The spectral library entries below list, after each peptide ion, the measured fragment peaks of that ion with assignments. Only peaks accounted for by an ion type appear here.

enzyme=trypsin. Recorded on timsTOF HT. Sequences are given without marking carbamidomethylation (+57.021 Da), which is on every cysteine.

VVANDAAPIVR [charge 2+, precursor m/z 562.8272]
> 270.183|4 b3
> 482.223|11 b5-NH3
> 484.325|35 y4
> 513.297|10 y10 2+
> 555.360|36 y5
> 624.292|3 b7-NH3
> 626.393|19 y6
> 741.425|38 y7
> 837.453|8 y8-H2O
> 838.437|4 y8-NH3
> 855.468|50 y8
> 908.498|7 y9-H2O
> 926.504|100 y9
Reliability: 99%

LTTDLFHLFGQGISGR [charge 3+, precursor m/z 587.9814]
> 318.128|3 TTD internal
> 330.164|3 TDL internal
> 489.278|6 y5
> 536.289|4 y10 2+
> 544.290|4 b5
> 666.363|7 y12 2+
> 674.363|8 y7
> 821.434|4 y8
> 828.420|8 b7
> 934.513|3 y9
> 1218.638|13 y11
> 1446.748|24 y13
> 1529.780|8 y14-H2O
> 1547.800|100 y14
> 1630.823|12 y15-H2O
> 1648.850|65 y15
Reliability: 99%

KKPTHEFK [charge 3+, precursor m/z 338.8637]
> 333.190|34 precursor-NH3 3+
> 379.698|38 y6 2+
> 405.218|33 y3-H2O
> 414.182|22 HEF internal
> 443.742|23 y7 2+
> 560.287|45 y4
> 612.282|38 PTHEF internal
> 661.323|100 y5
> 758.388|75 y6
> 869.458|50 y7-NH3
> 886.494|27 y7
Reliability: 98%

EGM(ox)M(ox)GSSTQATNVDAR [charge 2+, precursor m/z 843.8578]
> 316.100|2 b3-H2O
> 361.181|8 y3
> 460.249|3 y4
> 520.152|2 b5-H2O
> 574.294|5 y5
> 607.188|3 b6-H2O
> 625.194|2 b6
> 675.339|8 y6
> 746.376|5 y7
> 874.440|3 y8
> 975.484|1 y9
> 994.353|2 b10-H2O
> 1062.511|4 y10
> 1353.620|2 y13
> 1436.639|1 y14-CH4SO
> 1500.653|3 y14
> 1557.665|2 y15
> 1686.711|100 precursor
Reliability: 99%